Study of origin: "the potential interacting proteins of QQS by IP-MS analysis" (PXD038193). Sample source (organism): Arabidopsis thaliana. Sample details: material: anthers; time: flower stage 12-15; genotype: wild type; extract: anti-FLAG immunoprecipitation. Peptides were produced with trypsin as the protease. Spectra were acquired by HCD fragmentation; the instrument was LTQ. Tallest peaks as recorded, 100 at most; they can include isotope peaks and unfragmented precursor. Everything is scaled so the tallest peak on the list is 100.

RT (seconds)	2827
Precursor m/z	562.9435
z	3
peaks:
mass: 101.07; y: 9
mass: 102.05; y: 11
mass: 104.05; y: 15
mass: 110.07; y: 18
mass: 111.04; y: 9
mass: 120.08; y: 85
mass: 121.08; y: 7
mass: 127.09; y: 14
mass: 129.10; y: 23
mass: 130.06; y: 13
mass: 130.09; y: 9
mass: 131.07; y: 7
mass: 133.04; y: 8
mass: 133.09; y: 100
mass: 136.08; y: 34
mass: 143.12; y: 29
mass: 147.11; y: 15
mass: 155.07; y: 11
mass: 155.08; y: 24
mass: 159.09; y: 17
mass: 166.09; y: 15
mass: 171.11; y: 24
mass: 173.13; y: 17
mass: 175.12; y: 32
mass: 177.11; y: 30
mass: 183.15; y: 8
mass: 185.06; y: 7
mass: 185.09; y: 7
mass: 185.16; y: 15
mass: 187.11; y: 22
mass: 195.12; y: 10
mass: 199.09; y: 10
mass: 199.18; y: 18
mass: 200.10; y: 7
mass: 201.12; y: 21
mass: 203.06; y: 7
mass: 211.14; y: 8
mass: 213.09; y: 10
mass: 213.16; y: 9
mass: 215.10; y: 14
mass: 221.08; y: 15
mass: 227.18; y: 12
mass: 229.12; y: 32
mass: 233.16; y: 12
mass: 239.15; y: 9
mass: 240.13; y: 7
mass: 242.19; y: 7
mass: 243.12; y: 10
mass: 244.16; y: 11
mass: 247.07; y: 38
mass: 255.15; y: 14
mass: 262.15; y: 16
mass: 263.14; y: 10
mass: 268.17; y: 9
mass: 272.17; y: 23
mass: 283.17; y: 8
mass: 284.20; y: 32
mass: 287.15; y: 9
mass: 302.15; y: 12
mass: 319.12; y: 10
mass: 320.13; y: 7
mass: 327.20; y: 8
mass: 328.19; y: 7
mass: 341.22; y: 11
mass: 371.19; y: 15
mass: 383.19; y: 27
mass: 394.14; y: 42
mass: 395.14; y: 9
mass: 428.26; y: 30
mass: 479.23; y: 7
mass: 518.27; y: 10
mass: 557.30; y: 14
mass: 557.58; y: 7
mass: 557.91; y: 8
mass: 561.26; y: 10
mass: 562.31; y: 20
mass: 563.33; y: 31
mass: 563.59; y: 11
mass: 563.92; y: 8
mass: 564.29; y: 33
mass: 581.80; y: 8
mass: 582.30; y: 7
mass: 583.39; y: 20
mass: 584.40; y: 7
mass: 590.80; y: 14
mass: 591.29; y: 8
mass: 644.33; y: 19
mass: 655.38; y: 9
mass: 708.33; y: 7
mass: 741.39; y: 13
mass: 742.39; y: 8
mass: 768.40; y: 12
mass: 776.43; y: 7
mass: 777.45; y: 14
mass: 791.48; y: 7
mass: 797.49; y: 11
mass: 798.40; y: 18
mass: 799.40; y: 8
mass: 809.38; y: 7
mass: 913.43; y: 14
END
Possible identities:
1) MDFIPGIDGPSEGVPR [confident]
Calculated mass: 1685.8083 Da; Precursor error: +0.2 ppm; Precursor neutral mass: 1685.809 Da; Stretches of unproven order: M1-D2, P5-I7, D8-G9, G13-V14
Explained peaks: imm E at 102.05, imm M at 104.05, imm F at 120.08, imm F isotope at 121.08, y1+ at 175.12, b2+ at 247.07, y2-NH3+ at 255.15, int(IPG) at 268.17, y2+ at 272.17, int(PGID) at 383.19, b3+ at 394.14, b3+ isotope at 395.14, y4+ at 428.26, y5+ at 557.30, y12-H2O++ at 581.80, y12-H2O++ isotope at 582.30, y12++ at 590.80, y6+ at 644.33, y7+ at 741.39, y7+ isotope at 742.39, y9+ at 913.43